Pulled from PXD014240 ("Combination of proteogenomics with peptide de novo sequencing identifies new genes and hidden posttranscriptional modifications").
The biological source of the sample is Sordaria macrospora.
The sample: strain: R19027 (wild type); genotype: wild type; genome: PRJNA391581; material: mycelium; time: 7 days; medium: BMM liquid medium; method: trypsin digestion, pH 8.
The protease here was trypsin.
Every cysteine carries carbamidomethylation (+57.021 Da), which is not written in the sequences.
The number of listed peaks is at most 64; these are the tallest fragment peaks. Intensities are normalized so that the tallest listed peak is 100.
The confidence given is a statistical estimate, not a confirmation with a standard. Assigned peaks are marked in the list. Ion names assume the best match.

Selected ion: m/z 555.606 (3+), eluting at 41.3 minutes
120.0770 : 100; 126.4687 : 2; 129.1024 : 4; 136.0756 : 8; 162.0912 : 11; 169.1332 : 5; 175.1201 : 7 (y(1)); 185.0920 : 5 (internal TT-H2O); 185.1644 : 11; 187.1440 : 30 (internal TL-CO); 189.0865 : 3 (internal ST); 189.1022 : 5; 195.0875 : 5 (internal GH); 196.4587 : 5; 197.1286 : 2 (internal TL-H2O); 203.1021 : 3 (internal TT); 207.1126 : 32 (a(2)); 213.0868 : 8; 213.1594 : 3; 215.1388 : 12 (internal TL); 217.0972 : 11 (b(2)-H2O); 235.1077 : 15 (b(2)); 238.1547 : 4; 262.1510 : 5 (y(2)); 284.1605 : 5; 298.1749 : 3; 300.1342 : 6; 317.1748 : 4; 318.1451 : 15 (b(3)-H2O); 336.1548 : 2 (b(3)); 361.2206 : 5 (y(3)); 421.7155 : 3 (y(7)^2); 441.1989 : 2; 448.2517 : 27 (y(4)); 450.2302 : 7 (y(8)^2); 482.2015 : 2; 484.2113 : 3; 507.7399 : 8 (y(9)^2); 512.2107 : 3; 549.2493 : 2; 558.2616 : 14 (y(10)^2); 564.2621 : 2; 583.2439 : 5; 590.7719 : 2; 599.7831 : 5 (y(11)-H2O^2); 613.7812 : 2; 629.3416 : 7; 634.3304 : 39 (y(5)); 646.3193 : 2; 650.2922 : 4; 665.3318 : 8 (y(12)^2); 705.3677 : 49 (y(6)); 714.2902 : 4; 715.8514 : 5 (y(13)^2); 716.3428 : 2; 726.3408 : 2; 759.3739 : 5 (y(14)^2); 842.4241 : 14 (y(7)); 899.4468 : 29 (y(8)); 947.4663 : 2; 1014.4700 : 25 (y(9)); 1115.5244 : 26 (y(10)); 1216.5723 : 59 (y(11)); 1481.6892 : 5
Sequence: FSTLTTDGHAWSVSR
Estimated confidence: 99%
Close rivals: none close
Modified residues: none | Formula: C73H109N21O24 | Neutral mass: 1663.796 Da